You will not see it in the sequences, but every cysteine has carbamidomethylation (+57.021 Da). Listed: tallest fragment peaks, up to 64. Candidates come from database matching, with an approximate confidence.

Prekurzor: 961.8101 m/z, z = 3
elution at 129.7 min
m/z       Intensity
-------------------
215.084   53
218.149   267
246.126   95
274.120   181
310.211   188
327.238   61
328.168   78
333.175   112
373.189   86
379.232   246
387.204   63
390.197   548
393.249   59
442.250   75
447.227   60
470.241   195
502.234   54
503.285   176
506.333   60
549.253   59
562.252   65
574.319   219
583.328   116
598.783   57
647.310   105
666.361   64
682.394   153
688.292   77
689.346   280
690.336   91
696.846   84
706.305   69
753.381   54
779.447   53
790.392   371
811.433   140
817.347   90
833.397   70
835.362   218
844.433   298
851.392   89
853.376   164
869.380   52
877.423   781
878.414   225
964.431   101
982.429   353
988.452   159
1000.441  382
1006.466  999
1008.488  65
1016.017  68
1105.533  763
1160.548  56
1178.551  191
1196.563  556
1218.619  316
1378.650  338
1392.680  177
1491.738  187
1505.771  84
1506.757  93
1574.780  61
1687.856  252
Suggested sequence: MTLTDGSFFPVPVLCLVESTDAIGDAK - 99%
Modified residues: only the fixed ones
Precursor error: +0.1 ppm
Bonds covered: 19 of 26
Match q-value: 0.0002
Source protein: Sulfate adenylyltransferase (JAZ07_04340, A0A9E4KAT1)
Position in protein: 71-97
Order taken from the database: M1-T4, G6-S7, P10-V11, P12-V13, A26-K27
Explained peaks: y2 +AK 218.149; y3 +D 333.175; y4 +G 390.197; y5 +I 503.285; y6 +A 574.319; y7 +D 689.346; y8 +T 790.392; y9 +S 877.423; y10 +E 1006.466; y11 +V 1105.533; y12 +L 1218.619; y13 +C 1378.650; y14 +L 1491.738; y16 +PV 1687.856; y16++ 844.433; y19++ +FPV 1016.017; b4 447.227; b5 +D 562.252; b7 +GS 706.305; b8 +F 853.376; b9 +F 1000.441; b11 +PV 1196.563; b13 +PV 1392.680; b14 +L 1505.771; y10-H2O 988.452; b2-H2O 215.084; b3-H2O 328.168; b7-H2O 688.292; b8-H2O 835.362; b9-H2O 982.429; b11-H2O 1178.551; LC-CO internal 246.126; LC internal 274.120; PVL internal 310.211; VLC internal 373.189; LCL internal 387.204; PVPV internal 393.249; PVLC internal 470.241; CLVE internal 502.234; PVPVL internal 506.333; PVLCL internal 583.328; PVPVLC internal 666.361; PVLCLV internal 682.394

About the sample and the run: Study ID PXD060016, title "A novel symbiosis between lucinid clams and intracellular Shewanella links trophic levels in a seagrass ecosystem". Recorded for this sample: organism: Loripes orbiculatus with symbionts (Candidatus Thiodiazotropha taylori, Shewanella sp.); material: gill tissue; setting: intertidal seagrass sediment. The protease here was trypsin. Peptides were fragmented with HCD and the spectra were recorded on Q Exactive HF.